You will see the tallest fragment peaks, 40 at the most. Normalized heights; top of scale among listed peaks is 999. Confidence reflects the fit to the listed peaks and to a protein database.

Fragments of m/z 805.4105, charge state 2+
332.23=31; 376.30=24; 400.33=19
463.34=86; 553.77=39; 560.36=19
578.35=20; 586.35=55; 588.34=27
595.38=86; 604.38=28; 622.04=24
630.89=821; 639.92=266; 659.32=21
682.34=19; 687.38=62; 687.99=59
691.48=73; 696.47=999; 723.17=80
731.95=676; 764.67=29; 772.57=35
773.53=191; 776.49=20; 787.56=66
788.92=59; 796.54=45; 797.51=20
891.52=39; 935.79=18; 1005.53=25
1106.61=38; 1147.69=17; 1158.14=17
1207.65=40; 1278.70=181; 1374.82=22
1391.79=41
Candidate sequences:
1. (tmt)-AVC(cam)MLSNTTAIAE | 90%
Elemental formula: C64[13C]4H117N16[15N]O23S2
Calculated mass: 1608.8054 Da
Intensity explained: 13%
Backbone bonds with an ion: 9 of 12
Observed mass: 1608.806 Da
Termini: one end was not made by the enzyme
Residues whose order the peaks leave open: A1-V2, L5-S6, A12-E13
Annotated peaks:
332.23=31 = y3; 376.30=24 = unassigned; 400.33=19 = b2
463.34=86 = unassigned; 553.77=39 = unassigned; 560.36=19 = b3
578.35=20 = unassigned; 586.35=55 = unassigned; 588.34=27 = unassigned
595.38=86 = unassigned; 604.38=28 = unassigned; 622.04=24 = unassigned
630.89=821 = unassigned; 639.92=266 = unassigned; 659.32=21 = unassigned
682.34=19 = unassigned; 687.38=62 = unassigned; 687.99=59 = unassigned
691.48=73 = b4; 696.47=999 = unassigned; 723.17=80 = unassigned
731.95=676 = unassigned; 764.67=29 = unassigned; 772.57=35 = unassigned
773.53=191 = unassigned; 776.49=20 = a5; 787.56=66 = unassigned
788.92=59 = unassigned; 796.54=45 = precursor-H2O++; 797.51=20 = unassigned
891.52=39 = b6; 935.79=18 = unassigned; 1005.53=25 = b7
1106.61=38 = b8; 1147.69=17 = unassigned; 1158.14=17 = unassigned
1207.65=40 = b9; 1278.70=181 = b10; 1374.82=22 = b11-NH3
1391.79=41 = b11

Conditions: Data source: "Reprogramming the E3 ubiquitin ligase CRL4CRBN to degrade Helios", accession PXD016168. The specimen is from Homo sapiens. Experimental condition: run type: fraction series; strain: Jurkat; material: cells; health: T-cell acute lymphoblastic leukemia cell line; time: 4 hours; tmt channels: vehicle (DMSO) x3, ALV1 1 µM, ALV2 1 µM; fraction: 24. Digestion of the proteins employed trypsin. Instrument = Orbitrap Fusion Lumos; fragmentation = CID. Fragments were measured at unit resolution, so match them within 0.5 m/z.